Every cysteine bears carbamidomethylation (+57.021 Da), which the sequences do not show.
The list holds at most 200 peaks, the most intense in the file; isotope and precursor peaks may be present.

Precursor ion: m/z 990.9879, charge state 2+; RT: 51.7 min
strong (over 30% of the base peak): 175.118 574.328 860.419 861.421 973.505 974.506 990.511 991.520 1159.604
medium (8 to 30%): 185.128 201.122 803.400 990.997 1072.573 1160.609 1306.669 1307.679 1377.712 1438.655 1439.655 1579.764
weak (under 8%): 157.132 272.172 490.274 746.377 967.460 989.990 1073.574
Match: AISDSEAFSVIGGGDSAAAVR as its M+1 isotope (0.99)
Modifications: none | Theoretical neutral mass: 1978.9596 Da | Intensity explained: 70% | Bond coverage: 11 of 20 | Neutral mass: 1979.961 Da (M+1 peak)
Interpreted peaks: a(2) = 157.132 | y(1) = 175.118 | b(2) = 185.128 | int. IS = 201.122 | y(6) = 574.328 | y(8) = 746.377 | y(9) = 803.400 | y(10) = 860.419 | y(10) 13C = 861.421 | y(11) = 973.505 | y(11) 13C = 974.506 | y(12) = 1072.573 | y(12) 13C = 1073.574 | y(13) = 1159.604 | y(13) 13C = 1160.609 | y(14) = 1306.669 | y(14) 13C = 1307.679 | y(15) = 1377.712

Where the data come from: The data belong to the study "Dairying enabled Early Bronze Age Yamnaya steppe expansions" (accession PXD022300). Ancient dental calculus from individuals of the western Eurasian steppe, from the Eneolithic to the Late Bronze Age, was analysed by shotgun palaeoproteomics. The aim was to detect dietary milk proteins and their animal source, and to test whether dairying began at the start of the Early Bronze Age. Each run is one individual's calculus extract. Sample details: organism: Homo sapiens; material: dental calculus (ancient). Peptides were generated by digestion with trypsin. Data acquired on Q Exactive HF.